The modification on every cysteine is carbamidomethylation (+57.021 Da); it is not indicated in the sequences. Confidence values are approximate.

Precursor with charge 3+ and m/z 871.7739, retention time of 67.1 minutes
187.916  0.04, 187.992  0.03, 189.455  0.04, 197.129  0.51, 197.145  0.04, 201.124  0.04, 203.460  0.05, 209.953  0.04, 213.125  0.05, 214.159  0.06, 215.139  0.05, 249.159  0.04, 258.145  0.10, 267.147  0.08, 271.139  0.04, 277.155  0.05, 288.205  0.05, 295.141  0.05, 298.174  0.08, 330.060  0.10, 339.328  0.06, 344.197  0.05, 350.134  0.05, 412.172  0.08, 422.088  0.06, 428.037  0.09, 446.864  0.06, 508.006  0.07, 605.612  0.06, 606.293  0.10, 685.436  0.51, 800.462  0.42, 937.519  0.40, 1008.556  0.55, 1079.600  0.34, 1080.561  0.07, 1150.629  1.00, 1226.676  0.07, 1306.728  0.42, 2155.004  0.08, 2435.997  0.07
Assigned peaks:
y2+ +LR 288.205
y6+ 685.436
y7+ +D 800.462
y8+ +H 937.519
y9+ +A 1008.556
y10+ +A 1079.600
y11+ +A 1150.629
y13+ +GV 1306.728
b3+ +GVT 258.145
int PV 197.129
int VT 201.124
int FF-CO 267.147
int FF 295.141
int VTP 298.174
int PVF 344.197
int FDS 350.134
int PVFFD 606.293
Suggested sequence: GVTPVFFDSQNDGVAAAHDAVNLLR
ID confidence: probable
Lower-ranked matches: none
Modified residues: none
Formula: C115H177N33O37
Calculated mass: 2612.2983 Da
Error: +0.6 ppm
Matched intensity: 77%
Backbone bonds with an ion: 9 of 24
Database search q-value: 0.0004
Precursor neutral mass: 2612.300 Da
Stretches of unproven order: G1-T3, P4-D12, G13-V14, A20-L23, L24-R25

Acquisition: Proteins were proteolysed with trypsin.